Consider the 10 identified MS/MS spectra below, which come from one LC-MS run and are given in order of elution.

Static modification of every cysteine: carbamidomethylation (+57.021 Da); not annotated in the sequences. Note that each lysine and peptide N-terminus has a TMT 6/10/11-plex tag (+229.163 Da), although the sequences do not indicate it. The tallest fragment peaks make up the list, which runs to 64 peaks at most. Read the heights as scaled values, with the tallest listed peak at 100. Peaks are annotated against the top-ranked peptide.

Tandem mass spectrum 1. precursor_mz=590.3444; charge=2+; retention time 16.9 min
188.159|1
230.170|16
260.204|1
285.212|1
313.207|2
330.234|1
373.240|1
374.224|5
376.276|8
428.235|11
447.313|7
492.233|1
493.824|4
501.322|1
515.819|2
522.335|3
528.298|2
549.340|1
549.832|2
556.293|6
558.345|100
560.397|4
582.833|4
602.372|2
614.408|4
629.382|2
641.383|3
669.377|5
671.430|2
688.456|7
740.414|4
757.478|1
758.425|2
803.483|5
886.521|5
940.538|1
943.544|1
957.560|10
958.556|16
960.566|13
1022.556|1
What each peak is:
230.17  whole tag
376.28  y1
428.24  b2-CH4SO
447.31  y2
492.23  b2
556.29  b4-CH4SO
558.35  precursor-CH4SO(2+)
560.40  y3
614.41  y4-NH3
669.38  b5-CH4SO
671.43  y5-NH3
688.46  y5
740.41  b6-CH4SO
803.48  y6
Leading candidate: M[Oxidation]DGALAK
Estimated confidence: 90%
PTMs: oxidation on M1; Formula: C45[13C]8H92N10[15N]2O15S; Calculated monoisotopic mass: 1178.6735 Da; Precursor error: +0.6 ppm; Share of listed intensity explained: 67%; Protein's organism: Rattus norvegicus

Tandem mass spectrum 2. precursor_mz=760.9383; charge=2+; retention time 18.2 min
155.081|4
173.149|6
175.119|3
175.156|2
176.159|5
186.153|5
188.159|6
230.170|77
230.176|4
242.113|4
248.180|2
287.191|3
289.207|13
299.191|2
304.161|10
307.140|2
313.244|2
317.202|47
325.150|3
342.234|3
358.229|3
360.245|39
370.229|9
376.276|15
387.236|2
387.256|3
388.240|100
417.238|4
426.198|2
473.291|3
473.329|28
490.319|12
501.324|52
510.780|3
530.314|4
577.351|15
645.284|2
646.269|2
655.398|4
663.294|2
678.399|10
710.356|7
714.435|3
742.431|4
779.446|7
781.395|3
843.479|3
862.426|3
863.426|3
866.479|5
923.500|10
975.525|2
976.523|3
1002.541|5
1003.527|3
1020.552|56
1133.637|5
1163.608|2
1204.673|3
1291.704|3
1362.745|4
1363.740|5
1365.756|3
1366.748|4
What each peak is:
155.08  internal PG
230.17  whole tag
242.11  internal PGS
289.21  a1
317.20  b1
360.25  a2
370.23  b2-H2O
376.28  y1
388.24  b2
473.29  y2-NH3
473.33  a3
490.32  y2
501.32  b3
510.78  y8(2+)
577.35  y3
655.40  b5
678.40  y4
714.44  a6
742.43  b6
779.45  y5
843.48  b7
866.48  y6
923.50  y7
1002.54  y8-H2O
1003.53  y8-NH3
1020.55  y8
1133.64  y9
1204.67  y10
Leading candidate: SALPGSTTSNK
Estimated confidence: 99%
PTMs: only the fixed ones; Formula: C59[13C]8H115N15[15N]2O22; Calculated monoisotopic mass: 1519.8612 Da; Precursor error: +0.6 ppm; Share of listed intensity explained: 81%

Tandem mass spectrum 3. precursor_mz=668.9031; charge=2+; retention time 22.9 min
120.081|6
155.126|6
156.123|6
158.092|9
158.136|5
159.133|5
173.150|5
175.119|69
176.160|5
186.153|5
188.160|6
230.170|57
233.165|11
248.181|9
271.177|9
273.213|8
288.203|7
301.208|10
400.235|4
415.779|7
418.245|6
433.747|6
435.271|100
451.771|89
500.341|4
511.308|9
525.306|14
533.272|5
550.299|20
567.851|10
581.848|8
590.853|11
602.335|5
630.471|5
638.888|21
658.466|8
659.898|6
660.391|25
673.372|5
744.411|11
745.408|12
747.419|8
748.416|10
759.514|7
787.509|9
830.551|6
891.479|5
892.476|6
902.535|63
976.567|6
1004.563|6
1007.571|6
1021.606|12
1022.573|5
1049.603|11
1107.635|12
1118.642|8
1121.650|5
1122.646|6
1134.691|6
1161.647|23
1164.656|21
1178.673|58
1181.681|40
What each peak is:
120.08  immonium F
158.09  y1-NH3
175.12  y1
230.17  whole tag
271.18  y2-NH3
273.21  a1
288.20  y2
301.21  b1
418.25  y3-NH3
435.27  y3
451.77  b4(2+)
525.31  b5(2+)
533.27  y4-NH3
550.30  y4
581.85  b6(2+)
602.34  internal KED
630.47  a2
658.47  b2
659.90  precursor-H2O(2+)
660.39  precursor-NH3(2+)
759.51  a3
787.51  b3
902.54  b4
1021.61  a5
1049.60  b5
Leading candidate: AKEDFLR
Estimated confidence: 99%
PTMs: only the fixed ones; Formula: C55[13C]8H103N13[15N]2O16; Calculated monoisotopic mass: 1335.7916 Da; Precursor error: +0.0 ppm; Share of listed intensity explained: 59%; Protein's organism: Rattus norvegicus

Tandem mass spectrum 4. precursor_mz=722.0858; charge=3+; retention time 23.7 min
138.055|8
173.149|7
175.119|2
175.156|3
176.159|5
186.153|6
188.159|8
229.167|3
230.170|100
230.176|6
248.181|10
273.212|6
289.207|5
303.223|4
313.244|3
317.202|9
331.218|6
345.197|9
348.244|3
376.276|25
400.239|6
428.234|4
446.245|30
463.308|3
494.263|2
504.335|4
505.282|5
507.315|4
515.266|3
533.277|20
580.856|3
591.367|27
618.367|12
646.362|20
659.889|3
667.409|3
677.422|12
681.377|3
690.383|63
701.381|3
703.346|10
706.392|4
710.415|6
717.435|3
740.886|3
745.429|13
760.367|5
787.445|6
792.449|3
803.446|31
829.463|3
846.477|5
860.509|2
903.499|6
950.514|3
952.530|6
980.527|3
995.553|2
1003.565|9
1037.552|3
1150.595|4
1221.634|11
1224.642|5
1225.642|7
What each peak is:
230.17  whole tag
303.22  a1
331.22  b1
376.28  y1
428.23  b2-H2O
446.25  b2
504.34  y2
505.28  a3
515.27  b3-H2O
533.28  b3
580.86  y6(2+)
591.37  y3
618.37  a4
646.36  b4
659.89  y8(2+)
706.39  y4
710.42  y9(2+)
717.44  a5
745.43  b5
787.45  b11(2+)
803.45  y5
846.48  b6
903.50  b7
Leading candidate: TDSLVTGTKPDSQK
Estimated confidence: 99%
PTMs: only the fixed ones; Formula: C85[13C]12H165N20[15N]3O31; Calculated monoisotopic mass: 2163.2355 Da; Precursor error: +0.0 ppm; Share of listed intensity explained: 56%

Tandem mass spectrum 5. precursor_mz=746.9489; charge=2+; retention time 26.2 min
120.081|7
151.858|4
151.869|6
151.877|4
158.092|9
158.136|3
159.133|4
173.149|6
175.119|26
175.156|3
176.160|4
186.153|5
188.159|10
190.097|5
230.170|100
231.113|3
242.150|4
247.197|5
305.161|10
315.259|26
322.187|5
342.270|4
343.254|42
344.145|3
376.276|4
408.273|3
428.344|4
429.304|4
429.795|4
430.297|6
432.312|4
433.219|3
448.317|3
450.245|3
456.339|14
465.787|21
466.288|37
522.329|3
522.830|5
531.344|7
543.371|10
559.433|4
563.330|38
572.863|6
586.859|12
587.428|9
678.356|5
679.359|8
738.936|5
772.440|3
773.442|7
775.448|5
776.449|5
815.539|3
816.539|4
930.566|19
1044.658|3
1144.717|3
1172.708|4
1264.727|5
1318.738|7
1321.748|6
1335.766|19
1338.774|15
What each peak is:
120.08  immonium F
158.09  y1-NH3
175.12  y1
230.17  whole tag
305.16  y2-NH3
322.19  y2
344.15  internal VED
433.22  y3-NH3
450.25  y3
465.79  b4(2+)
522.33  b5(2+)
559.43  a1
563.33  y4
587.43  b1
678.36  y5
815.54  b3
930.57  b4
Leading candidate: KVEDLQFR
Estimated confidence: 99%
PTMs: only the fixed ones; Formula: C62[13C]8H115N15[15N]2O18; Calculated monoisotopic mass: 1491.8815 Da; Precursor error: +1.2 ppm; Share of listed intensity explained: 43%

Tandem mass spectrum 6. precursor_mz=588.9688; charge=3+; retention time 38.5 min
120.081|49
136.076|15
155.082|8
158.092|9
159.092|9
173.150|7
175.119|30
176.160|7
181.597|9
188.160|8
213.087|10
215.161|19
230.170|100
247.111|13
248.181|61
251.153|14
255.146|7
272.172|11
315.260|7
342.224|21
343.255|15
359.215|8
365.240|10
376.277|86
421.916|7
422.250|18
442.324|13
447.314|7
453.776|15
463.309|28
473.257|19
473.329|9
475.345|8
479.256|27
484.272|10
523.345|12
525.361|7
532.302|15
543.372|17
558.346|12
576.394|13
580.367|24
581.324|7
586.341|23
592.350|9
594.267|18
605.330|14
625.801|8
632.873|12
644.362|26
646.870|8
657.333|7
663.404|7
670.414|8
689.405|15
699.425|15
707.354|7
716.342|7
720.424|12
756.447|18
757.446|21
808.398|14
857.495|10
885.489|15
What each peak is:
158.09  y1-NH3
175.12  y1
230.17  whole tag
251.15  b2(2+)
479.26  b6(2+)
484.27  b2-NH3
581.32  b3-NH3
594.27  y5
707.35  y6
808.40  y7
Leading candidate: RDPLMDTLSSMNR
Estimated confidence: 90%
PTMs: only the fixed ones; Formula: C69[13C]4H126N21[15N]O24S2; Calculated monoisotopic mass: 1763.8861 Da; Precursor error: -0.9 ppm; Share of listed intensity explained: 22%; Protein's organism: Rattus norvegicus

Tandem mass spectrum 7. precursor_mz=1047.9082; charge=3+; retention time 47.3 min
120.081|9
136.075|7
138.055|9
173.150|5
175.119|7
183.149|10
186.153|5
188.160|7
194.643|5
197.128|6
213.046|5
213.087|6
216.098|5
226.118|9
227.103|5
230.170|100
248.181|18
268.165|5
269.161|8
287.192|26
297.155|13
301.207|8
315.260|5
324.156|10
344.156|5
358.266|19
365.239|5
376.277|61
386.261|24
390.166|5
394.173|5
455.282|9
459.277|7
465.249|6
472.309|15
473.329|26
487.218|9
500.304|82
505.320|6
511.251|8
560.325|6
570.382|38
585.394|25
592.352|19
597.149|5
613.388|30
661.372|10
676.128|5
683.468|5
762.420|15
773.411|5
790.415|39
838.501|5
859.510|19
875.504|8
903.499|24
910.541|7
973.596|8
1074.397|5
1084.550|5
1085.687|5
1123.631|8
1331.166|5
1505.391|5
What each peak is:
136.08  immonium Y
230.17  whole tag
301.21  b1
324.16  internal PPE
344.16  internal SQQ
358.27  y1-H2O
376.28  y1
390.17  internal PEY
459.28  b3
473.33  y2
487.22  internal PPEY
560.33  b4
570.38  y3
661.37  b5
683.47  y4
762.42  a6
790.42  b6
875.50  a7
903.50  b7
Leading candidate: AASTTELPPEYLTSPLSQQSQLPPK
Estimated confidence: 90%
PTMs: only the fixed ones; Formula: C135[13C]8H231N31[15N]2O45; Calculated monoisotopic mass: 3140.7011 Da; Precursor error: +0.5 ppm; Share of listed intensity explained: 45%; Protein's organism: Rattus norvegicus

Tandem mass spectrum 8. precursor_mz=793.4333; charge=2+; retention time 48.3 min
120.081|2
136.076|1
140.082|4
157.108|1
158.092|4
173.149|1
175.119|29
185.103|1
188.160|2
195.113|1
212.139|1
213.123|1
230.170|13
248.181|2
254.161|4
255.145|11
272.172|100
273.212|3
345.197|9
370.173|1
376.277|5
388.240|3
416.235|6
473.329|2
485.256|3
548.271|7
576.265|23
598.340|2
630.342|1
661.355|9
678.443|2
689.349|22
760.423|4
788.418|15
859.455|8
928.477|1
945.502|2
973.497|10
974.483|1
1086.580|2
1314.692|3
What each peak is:
157.11  y1-H2O
158.09  y1-NH3
175.12  y1
230.17  whole tag
254.16  y2-H2O
255.15  y2-NH3
272.17  y2
345.20  b1
370.17  y3-NH3
388.24  a2
416.24  b2
548.27  a3
576.27  b3
661.36  a4
689.35  b4
760.42  a5
788.42  b5
859.46  b6
945.50  a7
973.50  b7
1086.58  b8
1314.69  b10
Leading candidate: DACLVANILDPR
Estimated confidence: 99%
PTMs: only the fixed ones; Formula: C65[13C]4H117N18[15N]O21S; Calculated monoisotopic mass: 1584.8497 Da; Precursor error: +1.5 ppm; Share of listed intensity explained: 89%; Protein's organism: Rattus norvegicus

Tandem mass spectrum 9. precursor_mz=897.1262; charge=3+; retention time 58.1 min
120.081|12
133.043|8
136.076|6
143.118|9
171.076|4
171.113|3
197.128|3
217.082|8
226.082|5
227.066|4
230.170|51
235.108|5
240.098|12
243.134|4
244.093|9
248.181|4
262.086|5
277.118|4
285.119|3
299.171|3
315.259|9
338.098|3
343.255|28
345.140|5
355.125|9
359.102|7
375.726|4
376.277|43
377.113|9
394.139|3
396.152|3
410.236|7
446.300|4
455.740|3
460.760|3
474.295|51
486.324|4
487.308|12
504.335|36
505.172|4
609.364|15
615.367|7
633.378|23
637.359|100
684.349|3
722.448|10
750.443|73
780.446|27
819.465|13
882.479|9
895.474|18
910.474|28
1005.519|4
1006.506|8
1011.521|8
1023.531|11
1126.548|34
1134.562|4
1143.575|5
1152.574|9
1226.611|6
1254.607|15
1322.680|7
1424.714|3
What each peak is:
120.08  immonium F
133.04  immonium C(cam)
136.08  immonium Y
143.12  internal LG-CO
171.11  internal LG
217.08  internal TD
230.17  whole tag
243.13  internal LE
244.09  internal DQ
262.09  internal CT
277.12  internal FE
299.17  internal QLG
315.26  a1
343.26  b1
345.14  internal TDQ
359.10  internal CTD-H2O
376.28  y1
377.11  internal CTD
446.30  a2
474.30  b2
486.32  y2-H2O
487.31  y2-NH3
504.34  y2
505.17  internal CTDQ
609.36  a3
615.37  y3-H2O
633.38  y3
637.36  b3
722.45  a4
750.44  b4
780.45  y4
882.48  a5
895.47  y5
910.47  b5
1005.52  y6-H2O
1006.51  y6-NH3
1011.52  b6
1023.53  y6
1126.55  b7
1134.56  y7-H2O
1152.57  y7
1226.61  a8
1254.61  b8
1322.68  y9
1424.71  b10
Leading candidate: LMYICTDQLGLEQDFEQK
Estimated confidence: 99%
PTMs: only the fixed ones; Formula: C113[13C]8H191N25[15N]2O37S2; Calculated monoisotopic mass: 2688.3545 Da; Precursor error: +0.9 ppm; Share of listed intensity explained: 89%; Protein's organism: Rattus norvegicus

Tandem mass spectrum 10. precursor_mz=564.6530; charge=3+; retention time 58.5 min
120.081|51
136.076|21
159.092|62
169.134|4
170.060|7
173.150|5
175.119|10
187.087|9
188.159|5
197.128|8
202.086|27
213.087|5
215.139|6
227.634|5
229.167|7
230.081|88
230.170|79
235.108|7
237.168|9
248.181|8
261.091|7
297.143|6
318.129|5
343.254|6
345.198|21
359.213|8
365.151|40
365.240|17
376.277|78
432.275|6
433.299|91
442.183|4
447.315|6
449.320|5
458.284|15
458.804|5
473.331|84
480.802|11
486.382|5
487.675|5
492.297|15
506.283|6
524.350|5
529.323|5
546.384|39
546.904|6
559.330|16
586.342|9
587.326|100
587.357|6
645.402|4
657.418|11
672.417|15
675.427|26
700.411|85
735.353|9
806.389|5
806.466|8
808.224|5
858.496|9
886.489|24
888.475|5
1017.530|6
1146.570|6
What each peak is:
159.09  immonium W
230.17  whole tag
261.09  internal ME
318.13  internal WM
345.20  b1
376.28  y1
433.30  y2
458.28  b2
546.38  y3
559.33  a3
587.33  b3
657.42  y4-H2O
672.42  a4
675.43  y4
700.41  b4
806.47  y5
858.50  a5
886.49  b5
1017.53  b6
1146.57  b7
Leading candidate: DLEIWMELGK
Estimated confidence: 99%
PTMs: only the fixed ones; Formula: C72[13C]8H128N14[15N]2O21S; Calculated monoisotopic mass: 1690.9370 Da; Precursor error: +0.1 ppm; Share of listed intensity explained: 55%; Protein's organism: Rattus norvegicus

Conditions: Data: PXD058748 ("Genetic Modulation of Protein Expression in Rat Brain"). Species: Rattus norvegicus. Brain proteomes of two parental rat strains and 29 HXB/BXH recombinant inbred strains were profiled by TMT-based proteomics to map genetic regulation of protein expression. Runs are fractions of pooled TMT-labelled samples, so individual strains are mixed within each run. Recorded for this sample: material: whole brain. The protease used was trypsin. The measurements used Orbitrap Fusion as the mass spectrometer and HCD for fragmentation.